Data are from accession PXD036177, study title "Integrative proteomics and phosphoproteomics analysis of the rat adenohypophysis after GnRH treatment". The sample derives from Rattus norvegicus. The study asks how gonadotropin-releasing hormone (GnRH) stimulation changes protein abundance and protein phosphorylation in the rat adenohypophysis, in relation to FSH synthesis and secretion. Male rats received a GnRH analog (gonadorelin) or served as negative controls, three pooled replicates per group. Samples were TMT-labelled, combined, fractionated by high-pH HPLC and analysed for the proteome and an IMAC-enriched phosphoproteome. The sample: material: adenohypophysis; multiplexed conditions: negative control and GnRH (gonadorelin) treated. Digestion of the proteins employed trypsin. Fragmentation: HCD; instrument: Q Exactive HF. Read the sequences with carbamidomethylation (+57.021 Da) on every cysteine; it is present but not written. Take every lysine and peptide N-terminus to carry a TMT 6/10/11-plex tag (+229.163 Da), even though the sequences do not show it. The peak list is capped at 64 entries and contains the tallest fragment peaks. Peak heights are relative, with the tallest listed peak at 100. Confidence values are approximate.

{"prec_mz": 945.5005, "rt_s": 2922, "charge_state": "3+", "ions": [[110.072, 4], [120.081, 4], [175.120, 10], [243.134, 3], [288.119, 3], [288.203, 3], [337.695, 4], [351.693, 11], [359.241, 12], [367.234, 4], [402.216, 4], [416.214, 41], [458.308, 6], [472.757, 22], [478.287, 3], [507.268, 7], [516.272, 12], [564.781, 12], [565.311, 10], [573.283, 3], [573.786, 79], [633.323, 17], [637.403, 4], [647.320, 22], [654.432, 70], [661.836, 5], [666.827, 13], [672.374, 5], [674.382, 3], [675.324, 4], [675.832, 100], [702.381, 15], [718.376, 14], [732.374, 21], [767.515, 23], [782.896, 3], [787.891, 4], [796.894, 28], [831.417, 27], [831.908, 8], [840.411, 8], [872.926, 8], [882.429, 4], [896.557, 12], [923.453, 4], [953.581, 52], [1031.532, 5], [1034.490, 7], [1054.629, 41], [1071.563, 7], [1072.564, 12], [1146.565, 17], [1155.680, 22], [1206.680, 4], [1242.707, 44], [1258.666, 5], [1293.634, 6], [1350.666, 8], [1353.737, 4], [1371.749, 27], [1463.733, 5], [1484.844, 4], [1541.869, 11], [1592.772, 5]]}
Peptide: TFSHELSDFGLESTTGEIPVVAIR, 99%
PTMs: only the fixed ones | Formula: C124[13C]4H201N30[15N]O41 | Calculated monoisotopic mass: 2833.4701 Da | Share of listed intensity explained: 87% | Protein: Protein disulfide-isomerase A3 (Pdia3, P11598) | Position in protein: 306-329 | Order not fixed by the main ion series: T1-F2, S3-H4, P19-V20
Ion assignments: 110.072 (immonium H) | 120.081 (immonium F) | 175.120 (y1) | 243.134 (int(EL)) | 288.119 (int(TGE)) | 288.203 (y2) | 351.693 (b4++) | 359.241 (y3) | 367.234 (int(PVVA)) | 416.214 (b5++) | 458.308 (y4) | 472.757 (b6++) | 478.287 (b2) | 507.268 (b7-H2O++) | 516.272 (b7++) | 564.781 (b8-H2O++) | 573.786 (b8++) | 637.403 (y6-NH3) | 647.320 (b9++) | 654.432 (y6) | 666.827 (b10-H2O++) | 674.382 (a4) | 675.832 (b10++) | 702.381 (b4) | 732.374 (b11++) | 767.515 (y7) | 787.891 (b12-H2O++) | 796.894 (b12++) | 831.417 (b5) | 840.411 (b13++) | 896.557 (y8) | 953.581 (y9) | 1031.532 (b7) | 1034.490 (b17++) | 1054.629 (y10) | 1146.565 (b8) | 1155.680 (y11) | 1242.707 (y12) | 1293.634 (b9) | 1350.666 (b10) | 1353.737 (y13-H2O) | 1371.749 (y13) | 1463.733 (b11) | 1484.844 (y14) | 1541.869 (y15) | 1592.772 (b12)